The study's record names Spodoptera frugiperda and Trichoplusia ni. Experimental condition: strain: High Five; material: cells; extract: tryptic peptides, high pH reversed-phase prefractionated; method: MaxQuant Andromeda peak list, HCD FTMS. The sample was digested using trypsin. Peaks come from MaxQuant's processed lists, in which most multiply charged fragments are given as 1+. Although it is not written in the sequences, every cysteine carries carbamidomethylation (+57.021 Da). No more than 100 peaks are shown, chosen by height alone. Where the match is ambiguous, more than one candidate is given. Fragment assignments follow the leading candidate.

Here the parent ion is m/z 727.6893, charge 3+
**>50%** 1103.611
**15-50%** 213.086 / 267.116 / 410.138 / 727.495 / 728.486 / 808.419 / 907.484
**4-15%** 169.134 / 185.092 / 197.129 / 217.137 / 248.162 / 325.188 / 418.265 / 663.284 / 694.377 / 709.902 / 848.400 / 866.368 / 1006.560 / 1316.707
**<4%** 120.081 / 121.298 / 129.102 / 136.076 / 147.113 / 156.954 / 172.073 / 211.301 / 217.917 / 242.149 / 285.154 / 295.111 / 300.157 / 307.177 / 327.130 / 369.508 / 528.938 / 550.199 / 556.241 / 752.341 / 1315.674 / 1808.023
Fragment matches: y1 +K = 147.113 | y2 +T = 248.162 | y4 +GI = 418.265 | y6 +FE = 694.377 | y7 +N = 808.419 | y8 +V = 907.484 | y9 +V = 1006.560 | y10 +P = 1103.611 | y12 +PD = 1315.674 | b2 +MY = 295.111 | b3 +D = 410.138 | b7 = 752.341 | b8 +N = 866.368 | y1-H2O = 129.102 | b6-H2O = 663.284 | a2 = 267.116 | PV-CO internal = 169.134 | PD-CO internal = 185.092 | PV internal = 197.129 | PD internal = 213.086 | DLA internal = 300.157 | NPD internal = 327.130 | imm F = 120.081 | imm Y = 136.076
Peptide call: MYDLASANPDPVVNFEGITK, confident
Mods: none
Molecular formula: C97H149N23O32S
Theoretical neutral mass: 2180.0460 Da
Precursor error: +0.0 ppm
Share of listed intensity explained: 76%
Bond coverage: 12 of 19
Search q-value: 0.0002
Observed mass: 2180.046 Da
Order not fixed by the main ion series: M1-Y2, L4-A7, P9-D10, F15-E16, G17-I18